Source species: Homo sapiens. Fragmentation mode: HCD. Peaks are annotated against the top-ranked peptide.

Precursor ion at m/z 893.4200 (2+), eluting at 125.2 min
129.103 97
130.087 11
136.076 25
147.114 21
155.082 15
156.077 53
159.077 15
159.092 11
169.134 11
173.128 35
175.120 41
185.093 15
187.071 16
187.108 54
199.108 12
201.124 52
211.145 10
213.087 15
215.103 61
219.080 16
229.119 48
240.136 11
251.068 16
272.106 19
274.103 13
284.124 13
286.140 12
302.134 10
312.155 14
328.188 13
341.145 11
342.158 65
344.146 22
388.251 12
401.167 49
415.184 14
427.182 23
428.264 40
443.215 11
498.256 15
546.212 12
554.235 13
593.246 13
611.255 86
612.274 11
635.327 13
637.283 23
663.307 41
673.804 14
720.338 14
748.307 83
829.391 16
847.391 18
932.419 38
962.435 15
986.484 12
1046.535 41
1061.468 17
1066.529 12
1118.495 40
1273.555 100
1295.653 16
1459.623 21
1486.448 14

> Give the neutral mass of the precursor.
The m/z less the proton mass (1.00728), all multiplied by 2, is 1784.825 Da.

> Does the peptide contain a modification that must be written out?
No.

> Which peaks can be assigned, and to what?
- y1, 156.077
- imm(W), 159.092
- a2, 187.108
- b2, 215.103
- int APD, 284.124
- int PDV, 312.155
- b3, 328.188
- y2, 342.158
- int PDVD, 427.182
- y4, 554.235
- y5-H2O, 593.246
- y5, 611.255
- y11++, 637.283
- int PDVDVH, 663.307
- y6, 748.307
- y7, 847.391
- y9, 1061.468
- y11, 1273.555

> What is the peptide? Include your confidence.
VDINAPDVDVHGPDWH
Confidence in the match: 99%
Next best: n/a

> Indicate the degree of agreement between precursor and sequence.
Theoretical m/z 893.4132; mass error +7.6 ppm.

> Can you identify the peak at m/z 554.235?
You are looking at y4 at m/z 554.235, which corresponds to the last 4 residues (PDWH), charge 1+.

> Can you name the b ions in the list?
b2 and b3.